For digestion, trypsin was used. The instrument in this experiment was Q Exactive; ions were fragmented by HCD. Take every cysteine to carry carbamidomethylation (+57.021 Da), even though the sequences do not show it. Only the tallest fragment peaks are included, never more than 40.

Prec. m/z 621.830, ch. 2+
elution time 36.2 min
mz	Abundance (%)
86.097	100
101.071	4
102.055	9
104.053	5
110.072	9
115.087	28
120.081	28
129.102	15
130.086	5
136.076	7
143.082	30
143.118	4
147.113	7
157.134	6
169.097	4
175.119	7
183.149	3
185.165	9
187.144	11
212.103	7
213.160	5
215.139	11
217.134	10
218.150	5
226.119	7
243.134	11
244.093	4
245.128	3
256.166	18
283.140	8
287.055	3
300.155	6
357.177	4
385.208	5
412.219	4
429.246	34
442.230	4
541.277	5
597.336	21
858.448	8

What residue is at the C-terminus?
Lysine [K].

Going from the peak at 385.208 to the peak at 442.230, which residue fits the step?
The match is glycine (G): gap 57.022, residue mass 57.021.

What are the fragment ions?
147.113 (y1); 218.150 (y2); 429.246 (y4); 597.336 (y6); 858.448 (y9); 143.082 (b1); 256.166 (b2); 385.208 (b3); 442.230 (b4); 129.102 (y1-H2O); 130.086 (y1-NH3); 412.219 (y4-NH3); 115.087 (a1); 169.097 (internal PA); 212.103 (internal PN); 215.139 (internal IE-CO); 217.134 (internal FP-CO); 243.134 (internal IE); 244.093 (internal EGG); 245.128 (internal FP); 283.140 (internal APN); 300.155 (internal IEG); 357.177 (internal IEGG); 86.097 (Imm-L/I); 102.055 (Imm-E); 120.081 (Imm-F)

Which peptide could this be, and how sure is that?
[+43.0058]-VIEGGFPAPNAK
Confidence in the match: 90%

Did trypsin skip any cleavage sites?
Count: 0.

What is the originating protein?
6,7-dimethyl-8-ribityllumazine synthase (ribE, A0A191W5V5), residues 3 to 14.